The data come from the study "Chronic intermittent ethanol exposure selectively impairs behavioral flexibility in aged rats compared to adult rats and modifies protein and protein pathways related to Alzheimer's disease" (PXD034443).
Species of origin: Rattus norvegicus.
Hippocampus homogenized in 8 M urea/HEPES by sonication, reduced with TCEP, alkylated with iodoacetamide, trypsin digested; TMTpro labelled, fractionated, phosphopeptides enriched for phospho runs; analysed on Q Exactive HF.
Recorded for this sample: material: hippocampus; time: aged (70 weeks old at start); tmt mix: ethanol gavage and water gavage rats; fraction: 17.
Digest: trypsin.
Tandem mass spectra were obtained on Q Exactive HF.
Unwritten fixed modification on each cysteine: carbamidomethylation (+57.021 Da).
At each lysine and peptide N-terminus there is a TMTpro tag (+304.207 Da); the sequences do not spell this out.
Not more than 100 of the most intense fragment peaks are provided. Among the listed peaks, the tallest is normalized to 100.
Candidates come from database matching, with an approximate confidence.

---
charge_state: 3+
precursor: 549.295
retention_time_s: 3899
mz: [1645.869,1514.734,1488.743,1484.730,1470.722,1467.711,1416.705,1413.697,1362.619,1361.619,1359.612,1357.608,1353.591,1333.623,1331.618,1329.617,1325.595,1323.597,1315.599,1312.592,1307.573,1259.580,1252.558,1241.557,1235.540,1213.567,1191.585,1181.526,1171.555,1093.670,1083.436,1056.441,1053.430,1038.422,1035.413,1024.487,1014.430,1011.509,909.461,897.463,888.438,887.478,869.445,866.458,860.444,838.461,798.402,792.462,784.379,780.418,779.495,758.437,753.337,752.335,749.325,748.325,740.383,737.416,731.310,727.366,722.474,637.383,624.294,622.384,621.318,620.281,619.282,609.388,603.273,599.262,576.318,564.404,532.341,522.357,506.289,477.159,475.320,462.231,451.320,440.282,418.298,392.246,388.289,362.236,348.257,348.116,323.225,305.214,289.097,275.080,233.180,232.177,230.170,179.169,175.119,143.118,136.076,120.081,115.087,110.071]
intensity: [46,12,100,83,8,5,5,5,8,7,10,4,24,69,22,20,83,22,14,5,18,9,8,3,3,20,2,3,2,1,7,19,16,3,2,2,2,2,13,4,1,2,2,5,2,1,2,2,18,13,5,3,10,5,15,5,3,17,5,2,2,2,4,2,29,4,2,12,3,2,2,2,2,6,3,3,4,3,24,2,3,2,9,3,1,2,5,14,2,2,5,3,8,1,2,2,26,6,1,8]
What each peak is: 451.32 y(1), 758.44 y(4), 909.46 y(5), 1024.49 y(6), 1171.56 y(7), 362.24 b(1), 475.32 b(2), 622.38 b(3), 737.42 b(4), 888.44 b(5), 860.44 a(5), 1645.87 parent, 120.08 immonium F, 136.08 immonium Y, 305.21 tag ion
Call: GLFDEYGSK + a sodium ion in place of a proton (+21.982 Da) (site open)
Chance of being right: 0.40